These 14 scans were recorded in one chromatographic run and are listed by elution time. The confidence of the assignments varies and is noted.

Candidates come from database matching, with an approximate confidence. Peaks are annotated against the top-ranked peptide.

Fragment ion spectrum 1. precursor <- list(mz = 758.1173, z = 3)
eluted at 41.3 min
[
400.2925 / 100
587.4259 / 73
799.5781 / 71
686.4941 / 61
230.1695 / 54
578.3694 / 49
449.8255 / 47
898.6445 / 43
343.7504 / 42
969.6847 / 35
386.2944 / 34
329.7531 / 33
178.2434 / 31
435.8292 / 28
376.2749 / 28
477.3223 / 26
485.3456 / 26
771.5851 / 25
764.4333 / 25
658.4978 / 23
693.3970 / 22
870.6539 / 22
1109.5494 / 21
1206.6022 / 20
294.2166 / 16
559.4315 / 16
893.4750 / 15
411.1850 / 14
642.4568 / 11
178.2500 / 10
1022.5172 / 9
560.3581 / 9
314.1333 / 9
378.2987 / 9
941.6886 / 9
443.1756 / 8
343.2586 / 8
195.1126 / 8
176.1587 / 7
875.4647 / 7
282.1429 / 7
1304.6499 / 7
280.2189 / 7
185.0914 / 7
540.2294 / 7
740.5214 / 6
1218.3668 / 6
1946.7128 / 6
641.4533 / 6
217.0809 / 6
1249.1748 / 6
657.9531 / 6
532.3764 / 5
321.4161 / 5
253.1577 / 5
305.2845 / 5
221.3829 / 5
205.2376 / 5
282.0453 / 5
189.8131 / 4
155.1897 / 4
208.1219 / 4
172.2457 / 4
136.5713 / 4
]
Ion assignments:
376.2749: y1
477.3223: y2
578.3694: y3
693.3970: y4
764.4333: y5
893.4750: y6
1022.5172: y7
1109.5494: y8
1206.6022: y9
587.4259: b1
294.2166: b1(2+)
686.4941: b2
343.7504: b2(2+)
799.5781: b3
400.2925: b3(2+)
898.6445: b4
449.8255: b4(2+)
969.6847: b5
485.3456: b5(2+)
560.3581: y3-18
875.4647: y6-18
559.4315: a1
658.4978: a2
771.5851: a3
870.6539: a4
941.6886: a5
185.0914: int. PS
195.1126: int. PP
217.0809: int. SE
282.1429: int. PPS
314.1333: int. PSE
411.1850: int. PPSE
443.1756: int. PSEE
540.2294: int. PPSEE
230.1695: intact tag
Call: [TMT6plex]-K[TMT6plex]VLVAPPSEEAN[Deamidated]TTK[TMT6plex]
Probability correct: 99%
Precursor mass error: +0.3 ppm; Backbone bonds with an ion: 14 of 14; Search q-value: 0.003; Order not shown by the fragments: none

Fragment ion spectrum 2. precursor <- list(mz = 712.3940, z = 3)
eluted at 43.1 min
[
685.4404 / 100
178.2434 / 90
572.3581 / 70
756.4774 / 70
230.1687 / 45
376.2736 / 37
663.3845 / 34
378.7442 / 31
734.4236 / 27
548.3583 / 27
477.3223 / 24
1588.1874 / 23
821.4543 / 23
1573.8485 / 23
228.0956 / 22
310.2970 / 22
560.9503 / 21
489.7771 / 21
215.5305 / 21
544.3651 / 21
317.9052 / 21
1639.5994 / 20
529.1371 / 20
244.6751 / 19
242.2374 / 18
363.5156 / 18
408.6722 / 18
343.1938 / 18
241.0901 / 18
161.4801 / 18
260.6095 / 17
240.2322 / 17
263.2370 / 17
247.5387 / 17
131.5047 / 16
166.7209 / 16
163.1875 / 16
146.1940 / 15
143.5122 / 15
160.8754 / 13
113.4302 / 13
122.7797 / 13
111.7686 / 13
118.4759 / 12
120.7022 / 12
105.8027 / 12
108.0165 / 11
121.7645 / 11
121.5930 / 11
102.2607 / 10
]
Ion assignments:
376.2736: y1
477.3223: y2
548.3583: y3
663.3845: y4
734.4236: y5
821.4543: y6
572.3581: b4
685.4404: b5
756.4774: b6
544.3651: a4
343.1938: int. TGAL
230.1687: intact tag
Call: [TMT6plex]-LTGALAGGGSAAGTSAN[Deamidated]ATK[TMT6plex]
Probability correct: 90%
Precursor mass error: -1.6 ppm; Backbone bonds with an ion: 9 of 19; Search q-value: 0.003; Order not shown by the fragments: L1-A4, G7-T14

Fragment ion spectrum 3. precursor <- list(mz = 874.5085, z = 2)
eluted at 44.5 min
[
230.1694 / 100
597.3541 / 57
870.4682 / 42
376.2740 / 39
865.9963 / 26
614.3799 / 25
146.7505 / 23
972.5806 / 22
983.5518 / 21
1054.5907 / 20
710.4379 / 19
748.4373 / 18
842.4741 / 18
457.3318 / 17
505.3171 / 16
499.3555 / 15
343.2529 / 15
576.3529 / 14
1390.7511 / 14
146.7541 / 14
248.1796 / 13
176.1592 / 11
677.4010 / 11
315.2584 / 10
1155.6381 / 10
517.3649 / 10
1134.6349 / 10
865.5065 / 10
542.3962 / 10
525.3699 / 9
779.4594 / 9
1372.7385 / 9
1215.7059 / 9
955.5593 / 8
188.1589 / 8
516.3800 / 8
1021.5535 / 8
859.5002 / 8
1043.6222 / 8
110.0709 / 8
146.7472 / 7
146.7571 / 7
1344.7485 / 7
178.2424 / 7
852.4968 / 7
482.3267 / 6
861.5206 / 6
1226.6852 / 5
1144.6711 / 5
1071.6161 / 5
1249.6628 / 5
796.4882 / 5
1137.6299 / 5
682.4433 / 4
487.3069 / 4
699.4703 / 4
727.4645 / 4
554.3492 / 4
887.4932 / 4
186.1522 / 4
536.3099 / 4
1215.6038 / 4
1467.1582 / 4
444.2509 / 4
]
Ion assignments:
376.2740: y1
505.3171: y2
576.3529: y3
677.4010: y4
748.4373: y5
861.5206: y6
1021.5535: y7
1134.6349: y8
1249.6628: y9
343.2529: b1
499.3555: b2
614.3799: b3
727.4645: b4
887.4932: b5
444.2509: b5(2+)
1071.6161: b7
536.3099: b7(2+)
1372.7385: b10
487.3069: y2-18
482.3267: b2-17
597.3541: b3-17
710.4379: b4-17
870.4682: b5-17
983.5518: b6-17
1054.5907: b7-17
1155.6381: b8-17
315.2584: a1
699.4703: a4
859.5002: a5
1043.6222: a7
1344.7485: a10
865.5065: prec-18(2+)
865.9963: prec-17(2+)
230.1694: intact tag
Call: [TMT6plex]-LRN[Deamidated]IC[Carbamidomethyl]IATAEK[TMT6plex]
Probability correct: 99%
Precursor mass error: -2.5 ppm; Backbone bonds with an ion: 10 of 10; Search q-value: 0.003; Order not shown by the fragments: none

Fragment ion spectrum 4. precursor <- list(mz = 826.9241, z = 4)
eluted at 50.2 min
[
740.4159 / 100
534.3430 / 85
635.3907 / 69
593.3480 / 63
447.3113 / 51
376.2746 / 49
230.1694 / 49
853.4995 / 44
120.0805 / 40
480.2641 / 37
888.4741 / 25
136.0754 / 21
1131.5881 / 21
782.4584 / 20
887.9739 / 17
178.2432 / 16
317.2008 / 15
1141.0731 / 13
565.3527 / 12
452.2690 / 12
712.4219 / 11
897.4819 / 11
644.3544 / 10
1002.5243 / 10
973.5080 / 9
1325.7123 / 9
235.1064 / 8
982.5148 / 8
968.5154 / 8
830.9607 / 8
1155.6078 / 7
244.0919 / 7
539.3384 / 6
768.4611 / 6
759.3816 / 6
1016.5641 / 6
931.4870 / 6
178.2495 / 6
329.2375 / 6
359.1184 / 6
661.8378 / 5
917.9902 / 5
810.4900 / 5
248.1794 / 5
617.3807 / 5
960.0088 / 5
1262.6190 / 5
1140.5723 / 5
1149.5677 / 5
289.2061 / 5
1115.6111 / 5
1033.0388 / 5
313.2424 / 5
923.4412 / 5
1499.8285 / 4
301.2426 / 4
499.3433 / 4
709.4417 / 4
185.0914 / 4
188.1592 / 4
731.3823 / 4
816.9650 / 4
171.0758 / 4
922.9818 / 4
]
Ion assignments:
376.2746: y1
447.3113: y2
534.3430: y3
635.3907: y4
782.4584: y5
897.4819: y6
1140.5723: y8
317.2008: b1
480.2641: b2
593.3480: b3
740.4159: b4
853.4995: b5
1016.5641: b6
1131.5881: b7
887.9739: b11(2+)
931.4870: b12(2+)
617.3807: y4-18
922.9818: b12-17(2+)
289.2061: a1
452.2690: a2
565.3527: a3
712.4219: a4
244.0919: int. DQ
359.1184: int. DQN[Deamidated]
644.3544: int. GN[Deamidated]K[TMT6plex]N
120.0805: imm F
136.0754: imm Y
230.1694: intact tag
888.4741: b11(2+) 13C
Call: [TMT6plex]-SYIFIYDGN[Deamidated]K[TMT6plex]NSTTTDQN[Deamidated]FTSAK[TMT6plex]
Probability correct: 70%
Alternatives: [TMT6plex]-SYIFIYDGNK[TMT6plex]N[Deamidated]STTTDQN[Deamidated]FTSAK[TMT6plex] (20%)
The peaks do not settle the modification site.

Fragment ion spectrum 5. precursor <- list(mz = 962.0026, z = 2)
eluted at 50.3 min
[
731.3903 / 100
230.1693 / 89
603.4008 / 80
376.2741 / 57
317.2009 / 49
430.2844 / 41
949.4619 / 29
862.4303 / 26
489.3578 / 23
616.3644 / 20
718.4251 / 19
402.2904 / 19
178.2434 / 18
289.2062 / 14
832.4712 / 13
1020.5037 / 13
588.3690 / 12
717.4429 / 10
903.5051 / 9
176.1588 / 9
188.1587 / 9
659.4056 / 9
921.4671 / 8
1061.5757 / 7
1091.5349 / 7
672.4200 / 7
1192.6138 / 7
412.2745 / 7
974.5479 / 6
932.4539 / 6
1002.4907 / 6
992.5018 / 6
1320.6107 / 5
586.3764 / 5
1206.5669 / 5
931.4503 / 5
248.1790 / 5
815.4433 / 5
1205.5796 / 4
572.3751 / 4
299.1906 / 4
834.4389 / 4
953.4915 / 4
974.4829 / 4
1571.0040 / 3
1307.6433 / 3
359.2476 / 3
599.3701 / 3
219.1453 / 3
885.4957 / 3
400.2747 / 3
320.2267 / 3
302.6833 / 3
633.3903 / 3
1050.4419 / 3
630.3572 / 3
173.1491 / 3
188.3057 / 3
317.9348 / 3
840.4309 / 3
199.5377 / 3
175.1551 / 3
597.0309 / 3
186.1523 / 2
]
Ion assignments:
376.2741: y1
489.3578: y2
603.4008: y3
718.4251: y4
832.4712: y5
903.5051: y6
974.5479: y7
1061.5757: y8
1192.6138: y9
1307.6433: y10
317.2009: b1
430.2844: b2
616.3644: b3
731.3903: b4
862.4303: b5
949.4619: b6
1020.5037: b7
1091.5349: b8
1205.5796: b9
1320.6107: b10
359.2476: y1-17
586.3764: y3-17
815.4433: y5-17
412.2745: b2-18
931.4503: b6-18
1002.4907: b7-18
289.2062: a1
402.2904: a2
588.3690: a3
834.4389: a5
921.4671: a6
992.5018: a7
953.4915: prec-17(2+)
230.1693: intact tag
1206.5669: b9 13C
Call: [TMT6plex]-SLWN[Deamidated]MSAANN[Deamidated]NIK[TMT6plex]
Probability correct: 95%
Precursor mass error: -3.5 ppm; Backbone bonds with an ion: 12 of 12; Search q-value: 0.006; Order not shown by the fragments: none

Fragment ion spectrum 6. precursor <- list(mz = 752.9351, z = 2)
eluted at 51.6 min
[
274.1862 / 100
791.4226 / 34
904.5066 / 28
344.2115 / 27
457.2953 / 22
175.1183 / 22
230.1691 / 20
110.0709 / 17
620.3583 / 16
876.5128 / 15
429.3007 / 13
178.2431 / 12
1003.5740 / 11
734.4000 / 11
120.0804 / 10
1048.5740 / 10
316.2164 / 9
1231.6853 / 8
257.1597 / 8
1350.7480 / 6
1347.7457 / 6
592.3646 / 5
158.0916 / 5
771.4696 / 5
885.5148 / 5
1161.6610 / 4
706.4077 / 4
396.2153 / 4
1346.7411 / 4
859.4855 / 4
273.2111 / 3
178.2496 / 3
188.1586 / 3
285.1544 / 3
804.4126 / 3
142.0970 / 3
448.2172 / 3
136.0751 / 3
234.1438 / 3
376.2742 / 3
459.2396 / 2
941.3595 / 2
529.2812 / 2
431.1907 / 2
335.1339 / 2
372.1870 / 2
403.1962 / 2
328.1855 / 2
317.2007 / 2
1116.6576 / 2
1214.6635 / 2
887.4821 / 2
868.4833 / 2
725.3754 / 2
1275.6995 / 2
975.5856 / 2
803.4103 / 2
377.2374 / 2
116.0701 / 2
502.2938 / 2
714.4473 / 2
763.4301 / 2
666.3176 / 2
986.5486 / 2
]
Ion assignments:
175.1183: y1
274.1862: y2
502.2938: y4
714.4473: y6
771.4696: y7
885.5148: y8
1048.5740: y9
1161.6610: y10
344.2115: b1
457.2953: b2
620.3583: b3
734.4000: b4
791.4226: b5
904.5066: b6
1003.5740: b7
1116.6576: b8
1231.6853: b9
158.0916: y1-17
257.1597: y2-17
372.1870: y3-17
377.2374: y7-18(2+)
868.4833: y8-17
887.4821: b6-17
986.5486: b7-17
1214.6635: b9-17
316.2164: a1
429.3007: a2
592.3646: a3
706.4077: a4
763.4301: a5
876.5128: a6
975.5856: a7
285.1544: int. NGL
328.1855: int. VLD
335.1339: int. YNG
448.2172: int. LYNG
136.0751: imm Y
230.1691: intact tag
Call: [TMT6plex]-NLYNGLVLDVR
Probability correct: 99%
Precursor mass error: -3.7 ppm; Backbone bonds with an ion: 10 of 10; Order not shown by the fragments: none

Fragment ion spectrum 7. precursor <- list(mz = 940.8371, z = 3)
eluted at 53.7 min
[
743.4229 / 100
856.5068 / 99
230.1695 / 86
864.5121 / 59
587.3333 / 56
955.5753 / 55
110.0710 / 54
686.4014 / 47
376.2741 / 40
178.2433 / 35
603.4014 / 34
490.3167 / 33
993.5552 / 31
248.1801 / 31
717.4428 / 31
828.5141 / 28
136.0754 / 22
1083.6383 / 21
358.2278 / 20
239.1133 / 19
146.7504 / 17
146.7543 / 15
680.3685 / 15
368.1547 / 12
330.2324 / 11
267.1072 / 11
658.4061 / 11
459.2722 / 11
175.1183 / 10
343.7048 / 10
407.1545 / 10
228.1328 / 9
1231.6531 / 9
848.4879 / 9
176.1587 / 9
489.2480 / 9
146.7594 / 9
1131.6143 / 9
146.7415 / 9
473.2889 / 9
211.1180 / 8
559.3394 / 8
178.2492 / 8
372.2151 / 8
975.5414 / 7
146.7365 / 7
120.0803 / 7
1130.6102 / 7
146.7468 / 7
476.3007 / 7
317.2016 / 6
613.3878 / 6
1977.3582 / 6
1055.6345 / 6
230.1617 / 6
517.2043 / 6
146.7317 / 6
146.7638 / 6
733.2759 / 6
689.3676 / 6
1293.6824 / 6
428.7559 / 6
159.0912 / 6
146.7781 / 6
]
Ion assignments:
376.2741: y1
490.3167: y2
603.4014: y3
717.4428: y4
864.5121: y5
993.5552: y6
1130.6102: y7
1231.6531: y8
358.2278: b1
459.2722: b2
587.3333: b3
686.4014: b4
743.4229: b5
856.5068: b6
955.5753: b7
1083.6383: b8
473.2889: y2-17
975.5414: y6-18
330.2324: a1
559.3394: a3
658.4061: a4
828.5141: a6
1055.6345: a8
211.1180: int. TH-28
228.1328: int. QV
239.1133: int. TH
267.1072: int. HE
368.1547: int. THE
407.1545: int. YGAN[Deamidated]
489.2480: int. FNLN
110.0710: imm H
120.0803: imm F
136.0754: imm Y
230.1695: intact tag
1131.6143: y7 13C
Call: [TMT6plex]-QTQVGIVQYGAN[Deamidated]VTHEFNLNK[TMT6plex] via the M+1 peak
Probability correct: 90%
Backbone bonds with an ion: 16 of 20; Order not shown by the fragments: Y9-V13

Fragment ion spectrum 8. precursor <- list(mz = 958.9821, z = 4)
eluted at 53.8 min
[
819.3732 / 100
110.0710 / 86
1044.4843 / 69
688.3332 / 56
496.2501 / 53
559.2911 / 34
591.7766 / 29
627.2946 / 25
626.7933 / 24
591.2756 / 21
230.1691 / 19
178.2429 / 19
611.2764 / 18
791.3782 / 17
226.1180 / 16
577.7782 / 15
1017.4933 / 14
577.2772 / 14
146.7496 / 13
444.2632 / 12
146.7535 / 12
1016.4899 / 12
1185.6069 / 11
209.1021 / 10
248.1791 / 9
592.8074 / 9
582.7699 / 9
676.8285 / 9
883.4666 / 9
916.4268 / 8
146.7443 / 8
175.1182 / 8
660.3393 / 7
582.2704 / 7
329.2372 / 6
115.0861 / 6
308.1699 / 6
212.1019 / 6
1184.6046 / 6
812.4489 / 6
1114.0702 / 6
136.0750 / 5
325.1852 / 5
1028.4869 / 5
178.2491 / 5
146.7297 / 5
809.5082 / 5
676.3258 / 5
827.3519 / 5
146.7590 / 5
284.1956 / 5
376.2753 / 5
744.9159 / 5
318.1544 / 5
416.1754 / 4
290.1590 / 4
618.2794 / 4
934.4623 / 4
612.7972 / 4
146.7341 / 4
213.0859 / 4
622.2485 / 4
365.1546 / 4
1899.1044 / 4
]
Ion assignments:
175.1182: y1
496.2501: y4
611.2764: y5
827.3519: y7
1184.6046: y8
592.8074: y8(2+)
329.2372: b1
444.2632: b2
559.2911: b3
688.3332: b4
819.3732: b5
916.4268: b6
1044.4843: b7
591.2756: b8(2+)
626.7933: b9(2+)
676.3258: b10(2+)
582.2704: b8-18(2+)
618.2794: b9-17(2+)
660.3393: a4
791.3782: a5
1016.4899: a7
209.1021: int. HA
212.1019: int. PN
226.1180: int. PQ
284.1956: int. AVL
308.1699: int. HAV
325.1852: int. PNL
110.0710: imm H
136.0750: imm Y
230.1691: intact tag
582.7699: b8-18(2+) 13C
591.7766: b8(2+) 13C
627.2946: b9(2+) 13C
1017.4933: a7 13C
Call: [TMT6plex]-VDDEMPQHAVLSGPNLFINNLN[Deamidated]K[TMT6plex]TDN[Deamidated]GTYR
Probability correct: 40%
Alternatives: [TMT6plex]-VDDEMPQHAVLSGPN[Deamidated]LFINNLNK[TMT6plex]TDN[Deamidated]GTYR (20%); [TMT6plex]-VDDEMPQHAVLSGPNLFIN[Deamidated]NLNK[TMT6plex]TDN[Deamidated]GTYR (20%); [TMT6plex]-VDDEMPQHAVLSGPNLFINN[Deamidated]LNK[TMT6plex]TDN[Deamidated]GTYR (15%)
The peaks do not settle the modification site.

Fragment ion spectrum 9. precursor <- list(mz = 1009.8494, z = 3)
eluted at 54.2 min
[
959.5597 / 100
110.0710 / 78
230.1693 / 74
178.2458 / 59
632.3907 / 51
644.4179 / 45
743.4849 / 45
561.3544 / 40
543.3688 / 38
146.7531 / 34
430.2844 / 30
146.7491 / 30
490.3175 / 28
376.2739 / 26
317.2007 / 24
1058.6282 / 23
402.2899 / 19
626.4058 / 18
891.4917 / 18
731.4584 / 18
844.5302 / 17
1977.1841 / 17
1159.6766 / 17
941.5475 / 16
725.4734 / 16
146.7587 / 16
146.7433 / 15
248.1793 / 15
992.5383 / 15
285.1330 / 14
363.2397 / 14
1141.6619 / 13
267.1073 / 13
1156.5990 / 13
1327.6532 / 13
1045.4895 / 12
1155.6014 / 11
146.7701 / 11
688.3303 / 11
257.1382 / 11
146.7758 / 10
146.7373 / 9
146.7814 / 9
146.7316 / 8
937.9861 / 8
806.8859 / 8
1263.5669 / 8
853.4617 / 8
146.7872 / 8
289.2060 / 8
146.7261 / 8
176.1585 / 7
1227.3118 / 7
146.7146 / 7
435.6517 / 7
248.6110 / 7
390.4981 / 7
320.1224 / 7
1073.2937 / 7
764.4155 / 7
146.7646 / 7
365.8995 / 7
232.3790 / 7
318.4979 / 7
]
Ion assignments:
376.2739: y1
490.3175: y2
561.3544: y3
632.3907: y4
731.4584: y5
891.4917: y6
992.5383: y7
1155.6014: y8
1327.6532: y10
317.2007: b1
430.2844: b2
543.3688: b3
644.4179: b4
743.4849: b5
844.5302: b6
959.5597: b7
1058.6282: b8
1159.6766: b9
626.4058: b4-18
725.4734: b5-18
941.5475: b7-18
1141.6619: b9-18
289.2060: a1
402.2899: a2
257.1382: int. HF-28
267.1073: int. EH
285.1330: int. HF
320.1224: int. FGN[Deamidated]
110.0710: imm H
230.1693: intact tag
1156.5990: y8 13C
Call: [TMT6plex]-SILTVTN[Deamidated]VTQEHFGN[Deamidated]YTC[Carbamidomethyl]VAANK[TMT6plex]
Probability correct: 98%
Precursor mass error: -5.3 ppm; Backbone bonds with an ion: 18 of 22; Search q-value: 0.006; Order not shown by the fragments: Q10-F13, G14-N15

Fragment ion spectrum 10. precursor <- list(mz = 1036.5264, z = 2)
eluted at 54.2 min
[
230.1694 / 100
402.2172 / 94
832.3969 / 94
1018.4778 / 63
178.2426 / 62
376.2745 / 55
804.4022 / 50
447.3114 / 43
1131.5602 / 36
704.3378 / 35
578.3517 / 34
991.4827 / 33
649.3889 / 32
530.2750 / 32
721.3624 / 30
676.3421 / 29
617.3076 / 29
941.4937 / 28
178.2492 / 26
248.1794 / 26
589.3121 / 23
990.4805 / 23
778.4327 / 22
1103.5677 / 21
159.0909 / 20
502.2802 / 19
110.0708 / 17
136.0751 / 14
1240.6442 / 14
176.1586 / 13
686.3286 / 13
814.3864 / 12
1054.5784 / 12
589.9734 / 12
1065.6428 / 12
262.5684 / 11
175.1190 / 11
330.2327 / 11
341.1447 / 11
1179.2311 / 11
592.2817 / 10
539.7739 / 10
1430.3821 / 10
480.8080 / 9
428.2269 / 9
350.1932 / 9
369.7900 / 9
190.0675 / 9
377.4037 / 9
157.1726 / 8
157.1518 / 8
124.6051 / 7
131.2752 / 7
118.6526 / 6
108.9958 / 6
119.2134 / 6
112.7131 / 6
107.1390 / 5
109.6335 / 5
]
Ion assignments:
376.2745: y1
447.3114: y2
578.3517: y3
649.3889: y4
778.4327: y5
941.4937: y6
1054.5784: y7
402.2172: b2
530.2750: b3
617.3076: b4
704.3378: b5
832.3969: b6
1018.4778: b7
1131.5602: b8
676.3421: y9-17(2+)
686.3286: b5-18
814.3864: b6-18
502.2802: a3
589.3121: a4
804.4022: a6
990.4805: a7
1103.5677: a8
428.2269: int. QWL
592.2817: int. WLYE
136.0751: imm Y
159.0909: imm W
230.1694: intact tag
Call: [TMT6plex]-GN[Deamidated]QSSQWLYEAMAK[TMT6plex]
Probability correct: 98%
Precursor mass error: -3.3 ppm; Backbone bonds with an ion: 12 of 13; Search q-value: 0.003; Order not shown by the fragments: G1-N2

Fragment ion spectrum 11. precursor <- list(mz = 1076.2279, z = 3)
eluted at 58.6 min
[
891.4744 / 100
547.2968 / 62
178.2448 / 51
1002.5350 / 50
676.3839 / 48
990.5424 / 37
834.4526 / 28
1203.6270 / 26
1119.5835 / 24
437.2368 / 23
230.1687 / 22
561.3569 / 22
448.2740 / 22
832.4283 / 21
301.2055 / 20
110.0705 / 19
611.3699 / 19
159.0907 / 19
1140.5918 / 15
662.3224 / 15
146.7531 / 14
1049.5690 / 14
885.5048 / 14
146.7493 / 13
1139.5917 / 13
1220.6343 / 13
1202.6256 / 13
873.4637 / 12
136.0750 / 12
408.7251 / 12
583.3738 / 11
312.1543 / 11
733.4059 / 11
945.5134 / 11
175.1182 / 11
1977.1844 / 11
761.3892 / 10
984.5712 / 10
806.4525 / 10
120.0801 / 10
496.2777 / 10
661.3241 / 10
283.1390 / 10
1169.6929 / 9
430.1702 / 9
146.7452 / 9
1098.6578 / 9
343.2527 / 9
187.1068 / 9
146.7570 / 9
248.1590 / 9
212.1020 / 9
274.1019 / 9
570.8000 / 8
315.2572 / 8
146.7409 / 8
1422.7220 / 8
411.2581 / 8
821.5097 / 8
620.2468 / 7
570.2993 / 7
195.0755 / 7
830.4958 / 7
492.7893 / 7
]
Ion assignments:
175.1182: y1
547.2968: y4
662.3224: y5
761.3892: y6
832.4283: y7
945.5134: y8
1002.5350: y9
1139.5917: y10
570.2993: y10(2+)
301.2055: b1
448.2740: b2
561.3569: b3
676.3839: b4
733.4059: b5
834.4526: b6
891.4744: b7
990.5424: b8
1119.5835: b9
1220.6343: b10
873.4637: b7-18
1202.6256: b10-18
806.4525: a6
187.1068: int. VS
212.1020: int. PN
274.1019: int. N[Deamidated]GT
283.1390: int. PNA
110.0705: imm H
120.0801: imm F
159.0907: imm W
230.1687: intact tag
570.8000: y10(2+) 13C
1140.5918: y10 13C
1203.6270: b10-18 13C
Call: [TMT6plex]-AFIN[Deamidated]GTGVETVVSADLPNAHGLAVDWVSR via the M+1 peak
Probability correct: 80%
Alternatives: [TMT6plex]-AFIN[Deamidated]GTGVETVVSADLPN[Deamidated]AHGLAVDWVSR (5%)
Either deamidation, or the instrument picked a heavier isotope.

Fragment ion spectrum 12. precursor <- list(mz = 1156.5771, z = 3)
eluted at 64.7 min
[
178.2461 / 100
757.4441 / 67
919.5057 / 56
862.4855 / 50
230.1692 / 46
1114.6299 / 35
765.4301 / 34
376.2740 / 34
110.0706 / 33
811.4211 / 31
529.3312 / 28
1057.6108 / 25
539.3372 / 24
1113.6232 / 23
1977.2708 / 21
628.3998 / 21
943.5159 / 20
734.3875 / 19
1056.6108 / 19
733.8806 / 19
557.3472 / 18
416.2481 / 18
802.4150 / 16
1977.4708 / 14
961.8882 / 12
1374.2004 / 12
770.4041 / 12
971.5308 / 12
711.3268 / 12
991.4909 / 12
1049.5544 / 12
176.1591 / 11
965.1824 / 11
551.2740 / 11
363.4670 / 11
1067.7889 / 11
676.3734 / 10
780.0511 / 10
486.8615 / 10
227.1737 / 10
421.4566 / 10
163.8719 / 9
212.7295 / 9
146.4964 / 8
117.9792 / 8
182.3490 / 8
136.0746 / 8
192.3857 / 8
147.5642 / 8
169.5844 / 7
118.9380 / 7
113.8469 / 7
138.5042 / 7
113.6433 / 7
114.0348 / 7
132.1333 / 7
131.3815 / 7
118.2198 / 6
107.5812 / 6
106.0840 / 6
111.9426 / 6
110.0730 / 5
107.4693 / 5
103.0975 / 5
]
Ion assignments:
376.2740: y1
539.3372: y2
765.4301: y4
862.4855: y5
919.5057: y6
416.2481: b1
529.3312: b2
628.3998: b3
757.4441: b4
943.5159: b5
1056.6108: b6
1113.6232: b7
676.3734: b9(2+)
733.8806: b10(2+)
991.4909: b15(2+)
811.4211: b12-17(2+)
110.0706: imm H
136.0746: imm Y
230.1692: intact tag
734.3875: b10(2+) 13C
1057.6108: b6 13C
1114.6299: b7 13C
Call: [TMT6plex]-WLVEWLGHTN[Deamidated]ATVEDIYC[Carbamidomethyl]EGPPEYK[TMT6plex] via the M+2 peak
Probability correct: 85%
Alternatives: [TMT6plex]-WLVEWLGHTNATVEDIYC[Carbamidomethyl]EGPPEYK[TMT6plex] via the M+3 peak (5%)
Either deamidation, or the instrument picked a heavier isotope.
Backbone bonds with an ion: 15 of 24; Order not shown by the fragments: H8-T9, A11-D15, I16-E19, P22-E23

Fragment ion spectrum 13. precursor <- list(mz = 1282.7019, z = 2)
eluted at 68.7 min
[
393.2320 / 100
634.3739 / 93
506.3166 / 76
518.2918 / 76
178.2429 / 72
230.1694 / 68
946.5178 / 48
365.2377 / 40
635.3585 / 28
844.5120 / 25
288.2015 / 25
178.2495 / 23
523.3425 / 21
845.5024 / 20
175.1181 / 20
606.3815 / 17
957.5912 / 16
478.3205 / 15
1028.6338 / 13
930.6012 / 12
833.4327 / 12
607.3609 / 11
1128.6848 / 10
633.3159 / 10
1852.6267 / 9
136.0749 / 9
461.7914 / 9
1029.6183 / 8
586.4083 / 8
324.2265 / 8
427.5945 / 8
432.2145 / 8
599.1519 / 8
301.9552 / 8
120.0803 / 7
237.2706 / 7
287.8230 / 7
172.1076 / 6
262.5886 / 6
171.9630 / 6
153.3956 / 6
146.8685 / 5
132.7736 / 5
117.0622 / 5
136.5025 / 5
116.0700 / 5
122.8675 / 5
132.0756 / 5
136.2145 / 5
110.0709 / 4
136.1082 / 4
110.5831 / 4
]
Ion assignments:
175.1181: y1
288.2015: y2
518.2918: y4
633.3159: y5
833.4327: y7
946.5178: y8
393.2320: b1
506.3166: b2
634.3739: b3
844.5120: b5
957.5912: b6
1028.6338: b7
365.2377: a1
478.3205: a2
606.3815: a3
324.2265: int. PLL
120.0803: imm F
136.0749: imm Y
230.1694: intact tag
845.5024: b5 13C
Call: [TMT6plex]-YLQPLLAVQFTN[Deamidated]LTVDTEIR
Probability correct: 90%
Precursor mass error: -8.1 ppm; Backbone bonds with an ion: 12 of 19; Order not shown by the fragments: P4-L5, V8-N12, T14-V15, T17-E18

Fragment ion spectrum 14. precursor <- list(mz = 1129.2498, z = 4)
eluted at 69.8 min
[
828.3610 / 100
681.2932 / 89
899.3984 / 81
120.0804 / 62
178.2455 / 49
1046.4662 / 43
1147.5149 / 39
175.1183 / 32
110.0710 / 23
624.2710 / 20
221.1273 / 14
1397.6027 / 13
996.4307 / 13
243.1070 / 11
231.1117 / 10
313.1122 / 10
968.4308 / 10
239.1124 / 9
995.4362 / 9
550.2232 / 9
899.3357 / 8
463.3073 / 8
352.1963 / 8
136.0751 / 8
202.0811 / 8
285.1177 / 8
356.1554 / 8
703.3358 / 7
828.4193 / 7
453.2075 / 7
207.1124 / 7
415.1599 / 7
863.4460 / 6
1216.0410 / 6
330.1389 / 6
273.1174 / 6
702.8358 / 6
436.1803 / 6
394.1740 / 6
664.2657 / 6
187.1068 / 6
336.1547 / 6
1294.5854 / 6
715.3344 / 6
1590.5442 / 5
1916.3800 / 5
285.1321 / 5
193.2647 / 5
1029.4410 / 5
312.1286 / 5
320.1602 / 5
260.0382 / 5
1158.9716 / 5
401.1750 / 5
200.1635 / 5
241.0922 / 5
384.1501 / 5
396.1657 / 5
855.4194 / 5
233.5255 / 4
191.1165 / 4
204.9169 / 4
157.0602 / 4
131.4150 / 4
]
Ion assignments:
175.1183: y1
453.2075: y3
624.2710: y5
681.2932: y6
828.3610: y7
899.3984: y8
1046.4662: y9
1147.5149: y10
1294.5854: y11
243.1070: b3
330.1389: b4
401.1750: b5
995.4362: b9
273.1174: y2-17
436.1803: y3-17
550.2232: y4-17
664.2657: y6-17
1029.4410: y9-17
312.1286: b4-18
313.1122: b4-17
384.1501: b5-17
202.0811: int. NS
239.1124: int. TH
285.1321: int. FH
320.1602: int. TFA
336.1547: int. SFT
352.1963: int. ITH
110.0710: imm H
120.0804: imm F
136.0751: imm Y
Call: AGNSAYFFHPDNQEDAEAITHLFTDVQNSFTFAFGGNYDR
Probability correct: 90%
Precursor mass error: -5.5 ppm; Backbone bonds with an ion: 13 of 39; Order not shown by the fragments: A1-N3, Y6-H9, P10-S29, G36-N37, Y38-D39

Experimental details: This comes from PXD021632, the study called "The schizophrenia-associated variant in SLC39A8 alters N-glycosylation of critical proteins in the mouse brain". Proteolysis: trypsin. Note that the data were acquired on Orbitrap Fusion Lumos with HCD fragmentation.